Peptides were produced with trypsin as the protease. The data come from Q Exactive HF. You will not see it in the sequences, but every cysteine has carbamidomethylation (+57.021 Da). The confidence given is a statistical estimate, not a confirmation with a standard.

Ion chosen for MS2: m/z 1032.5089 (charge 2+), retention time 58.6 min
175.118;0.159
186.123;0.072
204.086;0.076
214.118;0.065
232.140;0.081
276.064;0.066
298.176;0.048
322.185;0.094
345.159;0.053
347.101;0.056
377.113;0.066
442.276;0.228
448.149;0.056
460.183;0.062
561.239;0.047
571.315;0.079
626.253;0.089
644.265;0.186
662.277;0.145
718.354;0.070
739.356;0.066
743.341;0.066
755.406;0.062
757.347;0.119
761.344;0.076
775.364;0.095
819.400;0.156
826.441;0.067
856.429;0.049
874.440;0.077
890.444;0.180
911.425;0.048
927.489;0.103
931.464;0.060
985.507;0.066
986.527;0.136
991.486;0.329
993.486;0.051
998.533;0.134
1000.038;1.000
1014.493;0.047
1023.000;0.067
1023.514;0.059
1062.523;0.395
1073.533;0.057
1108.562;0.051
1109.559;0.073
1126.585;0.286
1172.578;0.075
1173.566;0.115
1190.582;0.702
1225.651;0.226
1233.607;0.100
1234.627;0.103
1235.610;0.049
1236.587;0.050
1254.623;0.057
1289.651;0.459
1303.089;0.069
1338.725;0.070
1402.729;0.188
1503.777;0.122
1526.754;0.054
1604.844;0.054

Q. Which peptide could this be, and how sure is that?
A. IACDTTLVQATATM(ox)EPIGR
Conf.: almost certain, 99%

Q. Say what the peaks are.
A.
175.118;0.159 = y1
186.123;0.072 = ?
204.086;0.076 = ?
214.118;0.065 = ?
232.140;0.081 = y2
276.064;0.066 = int. CD
298.176;0.048 = ?
322.185;0.094 = ?
345.159;0.053 = b3
347.101;0.056 = int. ACD
377.113;0.066 = int. CDT
442.276;0.228 = y4
448.149;0.056 = int. ACDT
460.183;0.062 = b4
561.239;0.047 = b5
571.315;0.079 = y5
626.253;0.089 = ?
644.265;0.186 = b6-H2O
662.277;0.145 = b6
718.354;0.070 = y6
739.356;0.066 = ?
743.341;0.066 = ?
755.406;0.062 = y7-CH4SO
757.347;0.119 = b7-H2O
761.344;0.076 = ?
775.364;0.095 = b7
819.400;0.156 = y7
826.441;0.067 = y8-CH4SO
856.429;0.049 = b8-H2O
874.440;0.077 = b8
890.444;0.180 = y8
911.425;0.048 = ?
927.489;0.103 = y9-CH4SO
931.464;0.060 = ?
985.507;0.066 = ?
986.527;0.136 = ?
991.486;0.329 = y9
993.486;0.051 = ?
998.533;0.134 = ?
1000.038;1.000 = ?
1014.493;0.047 = ?
1023.000;0.067 = ?
1023.514;0.059 = p-H2O++
1062.523;0.395 = y10
1073.533;0.057 = b10
1108.562;0.051 = ?
1109.559;0.073 = ?
1126.585;0.286 = y11-CH4SO
1172.578;0.075 = y11-H2O
1173.566;0.115 = y11-NH3
1190.582;0.702 = y11
1225.651;0.226 = y12-CH4SO
1233.607;0.100 = ?
1234.627;0.103 = ?
1235.610;0.049 = ?
1236.587;0.050 = ?
1254.623;0.057 = ?
1289.651;0.459 = y12
1303.089;0.069 = ?
1338.725;0.070 = ?
1402.729;0.188 = y13
1503.777;0.122 = y14
1526.754;0.054 = ?
1604.844;0.054 = y15

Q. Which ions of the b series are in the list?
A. b3, b4, b5, b6, b7, b8 and b10.

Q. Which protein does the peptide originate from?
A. Guanine nucleotide-binding protein G(I)/G(S)/G(T) subunit beta-1 (A0A7M7QLJ8), residues 24 to 42.

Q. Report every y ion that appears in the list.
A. y1, y2, y4, y5, y6, y7, y8, y9, y10, y11, y12, y13, y14 and y15.

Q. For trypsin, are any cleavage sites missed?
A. None present.